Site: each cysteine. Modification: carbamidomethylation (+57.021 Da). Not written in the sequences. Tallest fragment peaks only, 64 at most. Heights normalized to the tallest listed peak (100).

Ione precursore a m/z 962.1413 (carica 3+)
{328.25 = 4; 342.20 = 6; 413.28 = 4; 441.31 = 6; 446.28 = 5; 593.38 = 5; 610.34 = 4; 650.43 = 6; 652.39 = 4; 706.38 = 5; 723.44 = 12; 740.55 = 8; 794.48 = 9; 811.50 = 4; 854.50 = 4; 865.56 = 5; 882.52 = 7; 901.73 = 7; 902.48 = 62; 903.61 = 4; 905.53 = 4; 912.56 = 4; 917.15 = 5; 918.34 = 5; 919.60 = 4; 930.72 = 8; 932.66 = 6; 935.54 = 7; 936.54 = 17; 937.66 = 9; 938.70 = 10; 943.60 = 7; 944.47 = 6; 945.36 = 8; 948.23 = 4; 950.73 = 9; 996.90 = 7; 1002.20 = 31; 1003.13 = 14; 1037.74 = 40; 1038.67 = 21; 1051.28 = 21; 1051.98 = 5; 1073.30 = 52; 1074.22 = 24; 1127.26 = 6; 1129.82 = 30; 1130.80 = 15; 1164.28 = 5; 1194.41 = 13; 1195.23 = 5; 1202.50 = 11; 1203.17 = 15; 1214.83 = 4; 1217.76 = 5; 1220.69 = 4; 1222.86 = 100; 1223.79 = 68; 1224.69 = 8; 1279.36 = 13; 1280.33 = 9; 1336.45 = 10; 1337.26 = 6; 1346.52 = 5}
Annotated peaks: 650.43 is y5, 912.56 is y7, 902.48 is y16++, 1002.20 is y19++, 1037.74 is y20++, 1073.30 is y21++, 1129.82 is y22++, 1194.41 is y23++, 1222.86 is y24++, 1336.45 is y26++, 328.25 is b3, 441.31 is b4, 740.55 is b7, 811.50 is b8, 882.52 is b9, 930.72 is b20++, 610.34 is b6-NH3, 723.44 is b7-NH3, 794.48 is b8-NH3, 935.54 is b10-H2O, 936.54 is b10-NH3, 413.28 is a4, 854.50 is a9, 1279.36 is y25++ or b26-H2O++, 937.66 is b10-NH3 iso1
Ranked matches:
1. VNNIGEIAAAGADMFVAGSAIFDKPDYK: 90%
Calculated mass: 2883.4113 Da; Precursor mass error: -3.2 ppm; Explained intensity: 56%; Backbone bonds with an ion: 12 of 27; Measured neutral mass: 2883.402 Da; Order taken from the database: V1-N2, A10-A12, D13-A20, F22-D23, K24-K28

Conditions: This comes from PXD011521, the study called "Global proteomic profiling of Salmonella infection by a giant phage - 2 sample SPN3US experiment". Proteins were digested with trypsin. MS instrument: LTQ Orbitrap Velos. Low-resolution MS/MS; allow 0.5 m/z on fragment masses.